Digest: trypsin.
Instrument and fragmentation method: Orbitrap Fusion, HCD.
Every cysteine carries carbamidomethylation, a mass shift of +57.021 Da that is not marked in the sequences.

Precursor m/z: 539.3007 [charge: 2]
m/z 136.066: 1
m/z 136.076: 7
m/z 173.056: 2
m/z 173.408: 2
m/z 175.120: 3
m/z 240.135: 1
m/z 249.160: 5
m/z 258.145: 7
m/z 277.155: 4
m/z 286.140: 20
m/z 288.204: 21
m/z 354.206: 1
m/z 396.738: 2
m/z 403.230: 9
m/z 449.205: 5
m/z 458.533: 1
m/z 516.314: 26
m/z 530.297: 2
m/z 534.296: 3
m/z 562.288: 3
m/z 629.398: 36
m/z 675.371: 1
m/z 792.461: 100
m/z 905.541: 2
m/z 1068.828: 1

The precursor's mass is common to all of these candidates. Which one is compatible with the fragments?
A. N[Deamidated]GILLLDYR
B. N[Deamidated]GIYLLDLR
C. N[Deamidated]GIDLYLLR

B - N[Deamidated]GIYLLDLR. Series b and y, matched ions: 6 for A, 13 for B and 7 for C.

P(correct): 98%
Interpreted peaks:
y(6)	792.461
y(5)	629.398
y(4)	516.314
y(2)	288.204
b(3)	286.140
y(3)	403.230
a(3)	258.145
Y immonium	136.076
int(IY-CO)	249.160
b(4)	449.205
int(IY)	277.155
a(5)	534.296
y(1)	175.120
b(5)	562.288
b(2)	173.056
y(6)^2	396.738
prec-H2O^2	530.297
y(7)	905.541
b(6)	675.371